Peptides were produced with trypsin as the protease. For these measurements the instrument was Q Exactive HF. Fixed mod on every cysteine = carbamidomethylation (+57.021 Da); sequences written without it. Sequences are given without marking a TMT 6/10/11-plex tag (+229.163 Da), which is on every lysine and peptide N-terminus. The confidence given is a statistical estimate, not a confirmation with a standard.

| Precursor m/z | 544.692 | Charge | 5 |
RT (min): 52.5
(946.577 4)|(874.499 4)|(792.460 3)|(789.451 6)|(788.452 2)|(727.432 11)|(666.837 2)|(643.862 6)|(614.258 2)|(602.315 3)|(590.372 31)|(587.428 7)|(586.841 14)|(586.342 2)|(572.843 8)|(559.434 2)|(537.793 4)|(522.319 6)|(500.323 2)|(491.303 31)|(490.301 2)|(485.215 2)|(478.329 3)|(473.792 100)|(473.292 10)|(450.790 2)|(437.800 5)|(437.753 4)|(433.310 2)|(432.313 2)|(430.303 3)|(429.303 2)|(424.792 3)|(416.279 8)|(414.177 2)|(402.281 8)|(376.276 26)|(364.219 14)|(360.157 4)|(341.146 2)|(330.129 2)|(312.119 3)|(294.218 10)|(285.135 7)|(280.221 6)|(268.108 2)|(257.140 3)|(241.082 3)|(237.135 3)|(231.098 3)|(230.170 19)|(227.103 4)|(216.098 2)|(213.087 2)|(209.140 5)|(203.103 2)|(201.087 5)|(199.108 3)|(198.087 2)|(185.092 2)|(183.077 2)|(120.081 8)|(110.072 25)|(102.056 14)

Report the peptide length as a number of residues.
A total of 17 residues.

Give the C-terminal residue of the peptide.
Lysine, written K.

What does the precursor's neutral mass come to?
Take the m/z, subtract 1.00728, multiply what remains by 5, and you get 2718.424 Da.

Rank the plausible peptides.
KPFDPENTEEAEFHVDK - 99%

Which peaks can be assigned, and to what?
102.056 E immonium, 110.072 H immonium, 120.081 F immonium, 183.077 internal EA-H2O, 185.092 internal DP-CO, 198.087 internal NT-H2O, 199.108 internal PE-CO, 201.087 internal EA, 203.103 internal TE-CO, 209.140 internal HV-CO, 213.087 internal DP, 216.098 internal NT, 227.103 internal PE, 230.170 whole tag, 231.098 internal TE, 237.135 internal HV, 257.140 internal FH-CO, 285.135 internal FH, 294.218 b1 2+, 312.119 internal EEA-H2O, 330.129 internal EEA, 341.146 internal PEN, 360.157 internal PFD, 364.219 y4 2+, 376.276 y1, 414.177 internal EFH, 416.279 b3 2+, 437.753 y5 2+, 473.292 y2-H2O, 473.792 b4 2+, 485.215 internal AEFH, 491.303 y2, 522.319 b5 2+, 537.793 y7 2+, 559.434 a1, 586.841 b6 2+, 587.428 b1, 590.372 y3, 602.315 y8 2+, 643.862 b7 2+, 666.837 y9 2+, 727.432 y4, 874.499 y5, 946.577 b4

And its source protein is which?
Alpha-1-antitrypsin 1-2 (Serpina1b, P22599), residues 214 to 230.

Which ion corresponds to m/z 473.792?
m/z 473.792 = b4 2+; the first 4 residues (KPFD), charge 2+.

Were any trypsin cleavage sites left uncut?
Missed cleavages: none.